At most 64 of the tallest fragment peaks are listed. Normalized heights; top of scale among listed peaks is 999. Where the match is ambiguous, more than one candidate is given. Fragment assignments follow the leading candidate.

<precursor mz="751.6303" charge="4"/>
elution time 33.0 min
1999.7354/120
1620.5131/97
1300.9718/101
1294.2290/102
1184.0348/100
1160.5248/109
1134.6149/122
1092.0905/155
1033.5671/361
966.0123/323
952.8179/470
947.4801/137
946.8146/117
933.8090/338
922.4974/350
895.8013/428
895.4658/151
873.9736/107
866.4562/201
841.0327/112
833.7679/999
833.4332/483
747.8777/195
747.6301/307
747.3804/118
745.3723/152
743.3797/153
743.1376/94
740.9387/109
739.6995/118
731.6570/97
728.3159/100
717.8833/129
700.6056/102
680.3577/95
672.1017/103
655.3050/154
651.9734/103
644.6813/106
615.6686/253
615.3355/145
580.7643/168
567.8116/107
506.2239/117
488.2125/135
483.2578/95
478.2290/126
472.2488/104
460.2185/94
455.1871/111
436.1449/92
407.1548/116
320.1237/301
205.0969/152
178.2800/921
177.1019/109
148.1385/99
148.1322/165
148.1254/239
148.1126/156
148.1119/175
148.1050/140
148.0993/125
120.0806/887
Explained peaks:
680.3577: y5+
1033.5671: y9+
1134.6149: y10+
567.8116: y10++
717.8833: y13++
873.9736: y17++
922.4974: y18++
615.3355: y18+++
966.0123: y19++
833.4332: y24+++
866.4562: y25+++
895.4658: y26+++
933.8090: y27+++
700.6056: y27++++
952.8179: y28+++
205.0969: b2+
320.1237: b3+
407.1548: b4+
506.2239: b5+
1160.5248: b11+
580.7643: b11++
488.2125: b5-H2O+
177.1019: a2+
478.2290: a5+
747.3804: p-NH3++++
455.1871: internal TTDH
120.0806: F immonium
615.6686: y18+++ 13C
747.6301: p-NH3++++ 13C
747.8777: p-NH3++++ 13C2
833.7679: y24+++ 13C
895.8013: y26+++ 13C
First choice: FGDSVTTDHISPAGAIGKDTPAGKYLQEK
Certainty: 0.90
PTMs: none; Precursor mass error: -2.1 ppm; Explained intensity: 63%; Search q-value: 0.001; Source protein: Aconitate hydratase A (citB, P09339); Position in protein: 684-712; Species: Bacillus subtilis

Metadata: Sample organism: Bacillus subtilis subsp. subtilis str. 168. Sample conditions: strain: 168; material: cells, soluble proteome; treatment: in-cell crosslinking with DSSO; extract: crosslinked peptides enriched by cation exchange and size exclusion chromatography. enzyme=trypsin. Measured on Orbitrap Fusion Lumos.